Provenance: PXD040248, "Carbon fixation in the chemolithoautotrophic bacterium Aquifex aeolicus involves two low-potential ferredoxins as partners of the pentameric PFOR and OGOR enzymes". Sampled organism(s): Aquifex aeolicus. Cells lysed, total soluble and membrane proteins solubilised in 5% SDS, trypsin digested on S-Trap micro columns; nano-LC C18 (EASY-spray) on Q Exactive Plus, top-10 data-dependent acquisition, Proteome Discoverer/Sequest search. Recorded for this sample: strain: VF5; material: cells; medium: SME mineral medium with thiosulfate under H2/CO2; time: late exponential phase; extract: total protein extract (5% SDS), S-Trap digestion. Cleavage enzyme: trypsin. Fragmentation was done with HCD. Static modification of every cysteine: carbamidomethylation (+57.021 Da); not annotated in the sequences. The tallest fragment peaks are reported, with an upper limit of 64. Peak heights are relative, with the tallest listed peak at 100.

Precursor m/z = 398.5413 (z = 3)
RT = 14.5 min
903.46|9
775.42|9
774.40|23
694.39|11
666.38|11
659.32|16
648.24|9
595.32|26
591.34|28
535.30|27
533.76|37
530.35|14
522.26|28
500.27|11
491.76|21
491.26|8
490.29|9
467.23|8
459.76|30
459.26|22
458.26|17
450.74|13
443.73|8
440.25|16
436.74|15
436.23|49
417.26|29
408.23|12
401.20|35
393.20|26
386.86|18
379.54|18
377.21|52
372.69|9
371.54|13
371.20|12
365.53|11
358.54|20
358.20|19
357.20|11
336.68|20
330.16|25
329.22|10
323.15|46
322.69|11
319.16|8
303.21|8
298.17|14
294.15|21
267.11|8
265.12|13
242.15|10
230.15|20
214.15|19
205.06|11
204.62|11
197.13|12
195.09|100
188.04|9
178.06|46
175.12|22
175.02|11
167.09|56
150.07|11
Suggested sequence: GHQIVHEVM[Oxidation]K, 99%
PTMs: oxidation on M9
Monoisotopic mass: 1192.6023 Da
Matched intensity: 50%
Backbone bonds with an ion: 8 of 9
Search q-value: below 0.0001
Protein match: DUF2267 domain-containing protein (aq_888, O67038)
Location: 14-23
Protein's organism: Aquifex aeolicus
Residues the ladder does not order: M9-K10
Assigned peaks:
- 167.09: a2
- 195.09: b2
- 230.15: y2-CH4SO
- 294.15: y2
- 298.17: y5-CH4SO++
- 323.15: b3
- 329.22: y3-CH4SO
- 330.16: y5++
- 336.68: b6++
- 377.21: p-CH4SO+++
- 379.54: y9+++
- 401.20: b7++
- 436.23: b4
- 450.74: b8++
- 458.26: y4-CH4SO
- 491.26: y8-H2O++
- 491.76: y8-NH3++
- 500.27: y8++
- 522.26: y4
- 535.30: b5
- 595.32: y5-CH4SO
- 659.32: y5
- 694.39: y6-CH4SO